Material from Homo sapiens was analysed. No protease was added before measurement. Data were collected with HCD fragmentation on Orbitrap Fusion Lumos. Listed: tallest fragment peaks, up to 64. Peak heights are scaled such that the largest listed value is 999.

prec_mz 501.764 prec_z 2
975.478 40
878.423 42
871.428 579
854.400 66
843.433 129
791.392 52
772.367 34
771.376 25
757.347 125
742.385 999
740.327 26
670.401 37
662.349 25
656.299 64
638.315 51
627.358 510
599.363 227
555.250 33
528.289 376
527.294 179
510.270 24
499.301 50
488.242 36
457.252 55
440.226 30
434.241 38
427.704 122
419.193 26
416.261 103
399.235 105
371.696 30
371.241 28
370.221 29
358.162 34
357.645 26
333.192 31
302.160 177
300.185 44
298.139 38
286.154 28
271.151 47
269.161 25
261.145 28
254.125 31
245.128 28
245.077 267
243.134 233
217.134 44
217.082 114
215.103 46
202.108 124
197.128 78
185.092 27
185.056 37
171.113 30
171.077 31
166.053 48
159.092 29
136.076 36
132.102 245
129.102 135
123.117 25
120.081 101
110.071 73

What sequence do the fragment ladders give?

The precursor has m/z 501.764 and charge 2+, which gives a neutral mass of 1001.513 Da.

b fragments, read from the N-terminus, starting with one proton (1.007):
b2 271.151: +270.144 = maybe N + R; order not shown
b3 370.221: +99.070 = V
b4 457.252: +87.031 = S
b5 528.289: +71.037 = A
b6 627.358: +99.069 = V
b7 742.385: +115.027 = D
b8 871.428: +129.043 = E
Interval from the last b ion to the full peptide (MH+ less H2O): 113.08 = L/I

That gives <gap 270.144>VSAVDEL; these steps do not settle the rest. L is written for L/I.

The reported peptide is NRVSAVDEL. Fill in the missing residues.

270.144 = NR (calculated 270.144)
Its calculated mass is 1001.514 Da, and the precursor gives 1001.513.

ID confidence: near certain, 99%
Assigned peaks:
132.102  y1 +L
261.145  y2 +E
271.151  b2 +NR
370.221  b3 +V
457.252  b4 +S
528.289  b5 +A
627.358  b6 +V
742.385  b7 +D
371.696  b7^2
871.428  b8 +E
243.134  y2-18
358.162  y3-18
254.125  b2-17
440.226  b4-17
854.400  b8-17
427.704  b8-17^2
599.363  a6
843.433  a8
171.113  int AV
215.103  int VD
217.082  int DE-28
245.077  int DE